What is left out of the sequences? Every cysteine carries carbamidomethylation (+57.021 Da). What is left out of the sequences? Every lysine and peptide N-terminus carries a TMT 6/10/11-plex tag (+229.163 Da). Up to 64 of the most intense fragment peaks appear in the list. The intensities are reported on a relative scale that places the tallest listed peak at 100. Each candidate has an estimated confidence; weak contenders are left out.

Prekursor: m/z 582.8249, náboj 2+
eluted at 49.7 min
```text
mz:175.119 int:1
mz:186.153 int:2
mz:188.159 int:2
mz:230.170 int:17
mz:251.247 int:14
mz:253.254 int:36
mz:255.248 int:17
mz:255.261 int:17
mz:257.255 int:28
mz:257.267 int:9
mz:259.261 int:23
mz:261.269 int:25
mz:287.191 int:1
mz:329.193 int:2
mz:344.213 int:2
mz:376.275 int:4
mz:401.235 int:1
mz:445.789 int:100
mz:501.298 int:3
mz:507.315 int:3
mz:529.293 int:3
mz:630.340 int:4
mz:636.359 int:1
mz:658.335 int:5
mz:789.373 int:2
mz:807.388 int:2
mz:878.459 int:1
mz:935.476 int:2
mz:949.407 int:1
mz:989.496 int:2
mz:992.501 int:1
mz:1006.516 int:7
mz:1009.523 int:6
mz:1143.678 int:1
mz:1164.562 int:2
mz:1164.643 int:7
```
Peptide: GGGQEMK
Est. probability: 90%
Next best: none
Modified residues: only the fixed ones | Calculated monoisotopic mass: 1163.6374 Da | Precursor error: -1.9 ppm | Intensity explained: 15% | Bonds covered: 6 of 6 | Protein's organism: Mytilus galloprovincialis | Order taken from the database: none
Fragment ions: 230.170 intact tag; 287.191 b1; 344.213 b2; 376.275 y1; 401.235 b3; 501.298 a4; 507.315 y2; 529.293 b4; 630.340 a5; 636.359 y3; 658.335 b5; 789.373 b6; 878.459 y6; 1164.643 prec

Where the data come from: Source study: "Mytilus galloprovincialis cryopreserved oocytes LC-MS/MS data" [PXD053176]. Species of origin: Mytilus galloprovincialis. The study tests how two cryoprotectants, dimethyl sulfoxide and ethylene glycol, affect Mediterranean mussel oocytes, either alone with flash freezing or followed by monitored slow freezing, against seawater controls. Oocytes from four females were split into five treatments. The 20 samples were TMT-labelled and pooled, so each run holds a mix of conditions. Sample conditions: material: oocytes; multiplexed conditions: seawater control, DMSO 1.5 M, ethylene glycol 1.5 M, each cryoprotectant with flash freezing or monitored slow freezing; fraction: 3. Digestion was done with trypsin. Which instrument? LTQ Orbitrap Elite.